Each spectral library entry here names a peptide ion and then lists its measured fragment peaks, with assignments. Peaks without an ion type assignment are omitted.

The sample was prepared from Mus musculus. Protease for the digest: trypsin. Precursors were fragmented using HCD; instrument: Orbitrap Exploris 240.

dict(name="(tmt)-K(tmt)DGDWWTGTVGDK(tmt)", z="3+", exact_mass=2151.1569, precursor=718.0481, ms2={159.089: (207, "imm W"), 230.166: (314, "cleaved tag"), 351.725: (202, "b2 2+"), 376.269: (350, "y1"), 437.749: (999, "b4 2+"), 491.293: (99, "y2"), 530.786: (224, "b5 2+"), 548.315: (450, "y3"), 623.825: (157, "b6 2+"), 647.382: (210, "y4"), 665.344: (42, "b7-H2O 2+"), 674.349: (57, "b7 2+"), 702.443: (65, "b2"), 702.857: (95, "b8 2+"), 744.376: (82, "b9-H2O 2+"), 748.427: (96, "y5"), 753.379: (62, "b9 2+"), 805.447: (268, "y6"), 874.488: (256, "b4"), 906.495: (239, "y7"), 1032.572: (44, "a5"), 1060.558: (56, "b5"), 1092.573: (42, "y8"), 1278.650: (46, "y9")})
Reliability: very high, 99%

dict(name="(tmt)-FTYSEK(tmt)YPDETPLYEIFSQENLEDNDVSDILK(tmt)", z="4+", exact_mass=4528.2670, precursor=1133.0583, ms2={120.079: (265, "imm F"), 136.074: (307, "imm Y"), 216.095: (192, "internal-SQ"), 230.166: (404, "cleaved tag"), 293.109: (148, "internal-YE"), 376.270: (839, "y1"), 489.352: (676, "y2"), 503.242: (301, "internal-PLYE"), 602.434: (441, "y3"), 607.836: (167, "b6 2+"), 689.365: (502, "b7 2+"), 717.460: (227, "y4"), 795.403: (609, "b9 2+"), 804.490: (919, "y5"), 859.923: (486, "b10 2+"), 901.442: (229, "b11-H2O 2+"), 901.939: (287, "b11-NH3 2+"), 903.555: (311, "y6"), 910.446: (999, "b11 2+"), 949.968: (137, "b12-H2O 2+"), 1015.513: (792, "b13 2+"), 1018.581: (130, "y7"), 1097.044: (302, "b14 2+"), 1161.563: (952, "b15 2+"), 1218.108: (168, "b16 2+"), 1218.605: (347, "b16 2+ isotope"), 1247.650: (229, "y9"), 1376.690: (219, "y10"), 1377.711: (281, "b7")})
Reliability: very high, 99%

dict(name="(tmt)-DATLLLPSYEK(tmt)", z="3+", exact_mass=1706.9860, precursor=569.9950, ms2={136.074: (99, "imm Y"), 157.095: (118, "internal-PS-CO"), 167.079: (39, "internal-PS-H2O"), 185.089: (117, "internal-PS"), 230.166: (128, "cleaved tag"), 330.140: (20, "internal-PSY-H2O"), 345.191: (51, "b1"), 348.149: (12, "internal-PSY"), 376.270: (217, "y1"), 388.233: (26, "a2"), 416.228: (75, "b2"), 426.730: (54, "y5 2+"), 487.300: (27, "y2-H2O"), 489.279: (54, "a3"), 499.264: (82, "b3-H2O"), 505.310: (266, "y2"), 517.274: (479, "b3"), 602.362: (177, "a4"), 612.346: (109, "b4-H2O"), 630.356: (999, "b4"), 668.371: (278, "y3"), 715.443: (113, "a5"), 737.389: (49, "y4-H2O"), 743.438: (612, "b5"), 755.401: (441, "y4"), 828.525: (17, "a6"), 834.443: (43, "y5-H2O"), 852.452: (351, "y5"), 856.521: (86, "b6")})
Reliability: very high, 99%